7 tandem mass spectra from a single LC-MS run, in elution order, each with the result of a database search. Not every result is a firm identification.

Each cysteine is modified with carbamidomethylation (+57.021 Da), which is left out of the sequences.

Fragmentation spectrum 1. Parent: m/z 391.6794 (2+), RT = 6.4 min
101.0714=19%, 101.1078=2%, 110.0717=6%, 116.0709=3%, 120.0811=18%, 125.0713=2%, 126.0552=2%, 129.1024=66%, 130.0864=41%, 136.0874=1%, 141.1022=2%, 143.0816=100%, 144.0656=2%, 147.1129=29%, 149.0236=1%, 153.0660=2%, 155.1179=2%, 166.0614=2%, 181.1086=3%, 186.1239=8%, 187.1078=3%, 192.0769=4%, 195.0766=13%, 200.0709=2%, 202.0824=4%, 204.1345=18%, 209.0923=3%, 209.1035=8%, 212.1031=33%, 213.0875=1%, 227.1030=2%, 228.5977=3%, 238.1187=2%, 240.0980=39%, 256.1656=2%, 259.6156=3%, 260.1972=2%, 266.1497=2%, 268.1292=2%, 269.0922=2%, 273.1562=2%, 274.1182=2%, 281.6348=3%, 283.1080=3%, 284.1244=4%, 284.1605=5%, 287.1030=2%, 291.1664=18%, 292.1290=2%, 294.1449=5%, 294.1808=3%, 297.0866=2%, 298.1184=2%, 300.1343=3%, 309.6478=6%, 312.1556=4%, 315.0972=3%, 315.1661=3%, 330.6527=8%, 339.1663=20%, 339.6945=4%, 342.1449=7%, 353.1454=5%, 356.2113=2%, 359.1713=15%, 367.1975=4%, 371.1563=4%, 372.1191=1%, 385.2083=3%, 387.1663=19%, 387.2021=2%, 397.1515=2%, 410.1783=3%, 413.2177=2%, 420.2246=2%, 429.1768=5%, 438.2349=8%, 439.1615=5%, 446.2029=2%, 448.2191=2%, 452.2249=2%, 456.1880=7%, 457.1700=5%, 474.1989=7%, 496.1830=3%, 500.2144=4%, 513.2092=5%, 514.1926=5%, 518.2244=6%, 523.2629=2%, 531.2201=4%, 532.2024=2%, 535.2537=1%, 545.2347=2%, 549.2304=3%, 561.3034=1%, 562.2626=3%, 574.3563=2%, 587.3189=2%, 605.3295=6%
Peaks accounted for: none made
Interpretation: no reliable match
Measured neutral mass: 781.344 Da

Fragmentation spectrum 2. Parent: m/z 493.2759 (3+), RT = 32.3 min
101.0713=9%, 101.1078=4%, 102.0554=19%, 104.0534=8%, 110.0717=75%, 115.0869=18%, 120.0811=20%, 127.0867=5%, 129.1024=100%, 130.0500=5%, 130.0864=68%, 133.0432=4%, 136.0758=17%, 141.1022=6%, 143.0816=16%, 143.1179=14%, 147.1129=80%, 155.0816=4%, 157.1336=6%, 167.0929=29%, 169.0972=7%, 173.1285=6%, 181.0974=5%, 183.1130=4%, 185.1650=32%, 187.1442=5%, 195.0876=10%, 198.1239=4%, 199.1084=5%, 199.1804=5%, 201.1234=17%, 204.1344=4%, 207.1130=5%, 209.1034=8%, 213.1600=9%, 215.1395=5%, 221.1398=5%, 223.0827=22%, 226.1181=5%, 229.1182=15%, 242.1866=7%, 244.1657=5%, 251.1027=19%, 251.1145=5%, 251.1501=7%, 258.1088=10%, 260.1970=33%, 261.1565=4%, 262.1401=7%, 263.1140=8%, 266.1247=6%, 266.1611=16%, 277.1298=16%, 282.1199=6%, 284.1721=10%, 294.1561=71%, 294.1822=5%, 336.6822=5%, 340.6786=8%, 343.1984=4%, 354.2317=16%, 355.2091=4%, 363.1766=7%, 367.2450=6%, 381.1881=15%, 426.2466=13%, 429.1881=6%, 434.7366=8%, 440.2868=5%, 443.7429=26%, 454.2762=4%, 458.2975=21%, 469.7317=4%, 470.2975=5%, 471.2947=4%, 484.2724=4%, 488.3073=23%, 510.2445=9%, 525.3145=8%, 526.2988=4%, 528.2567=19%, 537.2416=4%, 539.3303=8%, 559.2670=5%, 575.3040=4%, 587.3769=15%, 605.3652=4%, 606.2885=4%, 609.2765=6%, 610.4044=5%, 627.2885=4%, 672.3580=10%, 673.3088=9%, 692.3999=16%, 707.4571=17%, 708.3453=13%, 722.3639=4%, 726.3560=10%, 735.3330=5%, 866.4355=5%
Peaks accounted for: 147.1129 is y1; 262.1401 is y2; 575.3040 is y5; 672.3580 is y6; 336.6822 is y6++; 866.4355 is y8; 143.0816 is b2; 258.1088 is b3; 484.2724 is b5; 129.1024 is y1-H2O; 130.0864 is y1-NH3; 443.7429 is b9-NH3++; 115.0869 is a2; 363.1766 is int GHPA; 470.2975 is int DIIK; 101.1078 is K immonium; 102.0554 is E immonium; 110.0717 is H immonium
Interpretation: AADIIKGHPALEDK (70%)
Measured neutral mass: 1476.806 Da

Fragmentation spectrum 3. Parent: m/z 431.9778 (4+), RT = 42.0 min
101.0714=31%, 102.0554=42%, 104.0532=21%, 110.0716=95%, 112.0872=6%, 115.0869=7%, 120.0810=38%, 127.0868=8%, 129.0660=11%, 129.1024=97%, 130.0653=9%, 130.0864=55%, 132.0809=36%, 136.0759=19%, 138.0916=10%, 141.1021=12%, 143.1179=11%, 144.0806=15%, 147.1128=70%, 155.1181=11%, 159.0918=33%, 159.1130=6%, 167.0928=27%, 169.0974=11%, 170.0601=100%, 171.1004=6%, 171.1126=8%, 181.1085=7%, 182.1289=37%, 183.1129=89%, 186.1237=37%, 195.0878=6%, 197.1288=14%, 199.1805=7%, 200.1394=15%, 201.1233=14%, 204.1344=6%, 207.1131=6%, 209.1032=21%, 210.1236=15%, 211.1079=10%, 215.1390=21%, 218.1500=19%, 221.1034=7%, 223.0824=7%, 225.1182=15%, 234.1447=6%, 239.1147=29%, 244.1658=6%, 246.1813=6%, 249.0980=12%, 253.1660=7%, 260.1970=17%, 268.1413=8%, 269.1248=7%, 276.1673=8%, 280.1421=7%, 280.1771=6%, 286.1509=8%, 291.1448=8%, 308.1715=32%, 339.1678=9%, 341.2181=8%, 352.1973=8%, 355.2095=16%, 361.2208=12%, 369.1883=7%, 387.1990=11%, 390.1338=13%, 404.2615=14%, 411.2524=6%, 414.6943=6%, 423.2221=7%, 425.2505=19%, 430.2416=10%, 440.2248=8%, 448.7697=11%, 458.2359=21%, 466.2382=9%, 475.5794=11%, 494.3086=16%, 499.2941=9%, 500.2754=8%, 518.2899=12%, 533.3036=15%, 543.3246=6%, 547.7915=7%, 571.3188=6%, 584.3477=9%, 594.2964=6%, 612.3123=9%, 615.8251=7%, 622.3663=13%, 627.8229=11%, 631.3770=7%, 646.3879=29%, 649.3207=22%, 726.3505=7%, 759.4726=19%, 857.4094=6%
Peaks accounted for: 147.1128 is y1; 218.1500 is y2; 355.2095 is y3; 612.3123 is y5; 726.3505 is y6; 627.8229 is y10++; 129.1024 is y1-H2O; 130.0864 is y1-NH3; 201.1233 is y2-NH3; 466.2382 is y4-NH3; 594.2964 is y5-H2O; 210.1236 is b2-H2O; 211.1079 is b2-NH3; 339.1678 is b3-H2O; 361.2208 is b6-H2O++; 425.2505 is b7-H2O++; 547.7915 is b9-H2O++; 101.0714 is a1; 200.1394 is a2; 102.0554 is E immonium; 104.0532 is M immonium; 110.0716 is H immonium; 112.0872 is R-NH3 immonium
Interpretation: QVELLRQMNEQHAK via the M+1 peak (90%)
Molecular formula: C72H122N24O23S
Calculated mass: 1722.8835 Da
Measured neutral mass: 1723.882 Da (M+1 peak)

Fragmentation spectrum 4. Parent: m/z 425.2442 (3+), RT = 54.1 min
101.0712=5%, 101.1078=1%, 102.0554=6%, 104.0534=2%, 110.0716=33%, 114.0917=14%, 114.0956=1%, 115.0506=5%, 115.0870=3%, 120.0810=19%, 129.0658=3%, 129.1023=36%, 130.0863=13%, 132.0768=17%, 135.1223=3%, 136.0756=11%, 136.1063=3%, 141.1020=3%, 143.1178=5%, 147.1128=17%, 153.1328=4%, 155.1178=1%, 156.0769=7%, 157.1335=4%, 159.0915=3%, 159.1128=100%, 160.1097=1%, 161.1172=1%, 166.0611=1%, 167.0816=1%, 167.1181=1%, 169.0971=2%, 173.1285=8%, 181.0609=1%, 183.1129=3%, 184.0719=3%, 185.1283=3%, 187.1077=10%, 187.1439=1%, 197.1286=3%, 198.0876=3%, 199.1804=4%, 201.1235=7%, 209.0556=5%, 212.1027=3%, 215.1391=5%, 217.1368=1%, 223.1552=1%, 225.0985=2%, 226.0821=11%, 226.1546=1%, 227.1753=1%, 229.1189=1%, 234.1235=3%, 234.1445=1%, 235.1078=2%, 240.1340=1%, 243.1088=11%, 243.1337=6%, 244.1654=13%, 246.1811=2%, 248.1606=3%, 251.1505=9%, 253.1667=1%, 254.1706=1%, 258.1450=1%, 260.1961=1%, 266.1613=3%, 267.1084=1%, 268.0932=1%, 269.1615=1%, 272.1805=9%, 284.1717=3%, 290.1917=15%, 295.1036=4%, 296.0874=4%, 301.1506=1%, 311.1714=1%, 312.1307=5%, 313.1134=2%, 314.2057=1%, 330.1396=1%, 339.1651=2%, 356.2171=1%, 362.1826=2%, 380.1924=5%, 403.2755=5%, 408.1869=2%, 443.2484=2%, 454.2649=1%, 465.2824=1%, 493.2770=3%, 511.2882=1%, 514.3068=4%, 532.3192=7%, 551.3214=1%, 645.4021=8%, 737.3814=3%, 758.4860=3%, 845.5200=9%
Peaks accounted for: none made
Interpretation: none found
Measured neutral mass: 1272.711 Da

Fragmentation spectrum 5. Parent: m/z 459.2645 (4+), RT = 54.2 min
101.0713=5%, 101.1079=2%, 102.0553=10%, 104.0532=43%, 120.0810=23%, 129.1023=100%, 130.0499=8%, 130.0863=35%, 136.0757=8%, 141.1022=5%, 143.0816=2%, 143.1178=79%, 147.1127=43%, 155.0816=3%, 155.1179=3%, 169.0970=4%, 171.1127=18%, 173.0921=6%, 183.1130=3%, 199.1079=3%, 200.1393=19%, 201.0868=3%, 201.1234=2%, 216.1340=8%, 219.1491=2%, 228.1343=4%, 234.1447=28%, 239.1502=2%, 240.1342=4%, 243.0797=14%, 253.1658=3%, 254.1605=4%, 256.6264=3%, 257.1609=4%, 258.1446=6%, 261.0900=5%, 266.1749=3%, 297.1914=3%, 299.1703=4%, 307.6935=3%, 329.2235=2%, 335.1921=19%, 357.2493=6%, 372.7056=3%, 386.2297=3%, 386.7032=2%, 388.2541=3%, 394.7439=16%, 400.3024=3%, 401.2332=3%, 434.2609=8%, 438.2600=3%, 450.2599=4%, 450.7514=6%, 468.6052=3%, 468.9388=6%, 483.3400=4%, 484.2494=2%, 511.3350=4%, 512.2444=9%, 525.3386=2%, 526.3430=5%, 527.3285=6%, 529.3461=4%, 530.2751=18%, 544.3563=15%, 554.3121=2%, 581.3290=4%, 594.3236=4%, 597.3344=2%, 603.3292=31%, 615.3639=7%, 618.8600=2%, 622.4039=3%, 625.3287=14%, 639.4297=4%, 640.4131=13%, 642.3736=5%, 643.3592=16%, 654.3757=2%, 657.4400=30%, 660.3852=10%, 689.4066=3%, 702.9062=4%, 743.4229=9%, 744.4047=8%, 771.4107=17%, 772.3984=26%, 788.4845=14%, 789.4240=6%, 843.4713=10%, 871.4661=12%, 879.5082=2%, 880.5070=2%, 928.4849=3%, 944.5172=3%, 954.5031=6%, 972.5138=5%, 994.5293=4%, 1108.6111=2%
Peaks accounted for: none made
Interpretation: unidentified
Measured neutral mass: 1833.029 Da

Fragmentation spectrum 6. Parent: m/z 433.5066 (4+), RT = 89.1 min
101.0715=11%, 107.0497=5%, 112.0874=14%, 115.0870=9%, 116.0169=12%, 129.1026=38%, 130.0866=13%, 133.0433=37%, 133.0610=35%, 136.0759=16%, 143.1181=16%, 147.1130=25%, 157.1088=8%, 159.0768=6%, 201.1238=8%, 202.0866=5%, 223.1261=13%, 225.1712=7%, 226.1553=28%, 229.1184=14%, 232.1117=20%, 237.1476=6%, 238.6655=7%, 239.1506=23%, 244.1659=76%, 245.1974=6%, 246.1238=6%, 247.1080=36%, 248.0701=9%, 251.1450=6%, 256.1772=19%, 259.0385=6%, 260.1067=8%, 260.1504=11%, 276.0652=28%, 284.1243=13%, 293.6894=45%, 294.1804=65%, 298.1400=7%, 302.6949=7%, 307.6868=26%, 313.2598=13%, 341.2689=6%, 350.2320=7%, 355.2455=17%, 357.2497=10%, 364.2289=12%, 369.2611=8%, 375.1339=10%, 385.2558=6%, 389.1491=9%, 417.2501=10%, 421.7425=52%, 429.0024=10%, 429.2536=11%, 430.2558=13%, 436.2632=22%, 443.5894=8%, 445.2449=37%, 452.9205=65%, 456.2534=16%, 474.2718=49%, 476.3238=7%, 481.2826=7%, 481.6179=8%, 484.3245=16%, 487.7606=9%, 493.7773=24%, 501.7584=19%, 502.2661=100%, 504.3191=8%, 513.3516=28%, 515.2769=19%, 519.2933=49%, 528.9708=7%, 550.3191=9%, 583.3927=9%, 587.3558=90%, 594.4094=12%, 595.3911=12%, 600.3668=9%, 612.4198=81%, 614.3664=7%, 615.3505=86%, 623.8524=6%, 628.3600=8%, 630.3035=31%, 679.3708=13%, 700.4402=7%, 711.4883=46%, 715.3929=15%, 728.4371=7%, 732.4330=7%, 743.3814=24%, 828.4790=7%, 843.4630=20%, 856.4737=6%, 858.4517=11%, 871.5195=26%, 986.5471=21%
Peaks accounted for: none made
Interpretation: no reliable match
Measured neutral mass: 1729.997 Da

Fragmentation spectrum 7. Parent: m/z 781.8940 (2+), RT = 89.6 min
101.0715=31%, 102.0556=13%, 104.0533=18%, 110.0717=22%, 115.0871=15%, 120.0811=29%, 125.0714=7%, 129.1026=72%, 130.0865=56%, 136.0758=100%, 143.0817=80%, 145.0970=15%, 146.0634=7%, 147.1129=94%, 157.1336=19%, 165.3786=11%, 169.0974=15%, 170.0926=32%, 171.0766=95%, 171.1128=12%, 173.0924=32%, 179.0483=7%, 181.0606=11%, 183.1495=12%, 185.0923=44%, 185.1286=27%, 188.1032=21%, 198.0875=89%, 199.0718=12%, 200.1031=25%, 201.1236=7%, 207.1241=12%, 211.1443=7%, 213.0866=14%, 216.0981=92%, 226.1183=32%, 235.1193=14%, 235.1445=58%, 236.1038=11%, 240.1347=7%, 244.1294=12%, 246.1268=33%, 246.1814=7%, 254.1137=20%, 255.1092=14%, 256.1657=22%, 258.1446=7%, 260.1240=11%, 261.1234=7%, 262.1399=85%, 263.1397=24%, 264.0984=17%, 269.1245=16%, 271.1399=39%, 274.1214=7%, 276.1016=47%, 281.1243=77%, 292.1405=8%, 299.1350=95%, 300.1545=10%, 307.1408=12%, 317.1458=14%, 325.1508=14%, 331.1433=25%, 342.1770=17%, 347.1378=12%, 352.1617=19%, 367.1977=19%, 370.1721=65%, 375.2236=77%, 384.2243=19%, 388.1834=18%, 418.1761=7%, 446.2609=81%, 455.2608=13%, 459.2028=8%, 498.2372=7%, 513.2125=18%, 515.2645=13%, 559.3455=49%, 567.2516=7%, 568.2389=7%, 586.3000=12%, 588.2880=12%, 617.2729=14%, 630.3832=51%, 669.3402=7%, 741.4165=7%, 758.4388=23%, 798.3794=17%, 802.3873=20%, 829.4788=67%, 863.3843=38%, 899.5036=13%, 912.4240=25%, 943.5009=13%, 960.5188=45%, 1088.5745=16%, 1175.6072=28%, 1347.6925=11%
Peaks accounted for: none made
Interpretation: unknown
Measured neutral mass: 1561.773 Da

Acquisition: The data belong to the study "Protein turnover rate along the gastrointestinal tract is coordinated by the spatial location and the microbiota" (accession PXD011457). The sample was sourced from Mus musculus. Recorded for this sample: fraction: SAX fraction pH 11. Enzyme: trypsin. Dissociation method: HCD.